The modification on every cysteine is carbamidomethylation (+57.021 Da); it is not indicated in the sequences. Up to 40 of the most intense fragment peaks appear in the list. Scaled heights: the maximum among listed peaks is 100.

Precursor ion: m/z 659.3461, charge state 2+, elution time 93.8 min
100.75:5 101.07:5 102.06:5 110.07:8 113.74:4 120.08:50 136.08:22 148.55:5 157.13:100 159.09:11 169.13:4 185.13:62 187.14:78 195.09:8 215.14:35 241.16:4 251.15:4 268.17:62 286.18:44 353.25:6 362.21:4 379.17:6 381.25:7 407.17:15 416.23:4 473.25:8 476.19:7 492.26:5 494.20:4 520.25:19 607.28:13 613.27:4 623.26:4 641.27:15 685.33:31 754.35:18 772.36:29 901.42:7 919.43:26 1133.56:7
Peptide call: AITIFSPDGHLF (confidence 0.99)
Precursor mass error: +0.9 ppm | Cleavages seen: 7 of 11 | Order not shown by the fragments: A1-I2, P7-D8, H10-F12
Fragment annotation:
y3 416.23
y4 473.25
y6 685.33
y7 772.36
y8 919.43
y10 1133.56
b2 185.13
b3 286.18
y7-H2O 754.35
y8-H2O 901.42
b3-H2O 268.17
b4-H2O 381.25
a2 157.13
internal IT-CO 187.14
internal GH 195.09
internal IT 215.14
internal HL 251.15
internal TIF 362.21
internal PDGH 407.17
internal PDGHL 520.25
imm(H) 110.07
imm(F) 120.08

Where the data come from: Proteolytic enzyme: trypsin. The instrument was Q Exactive.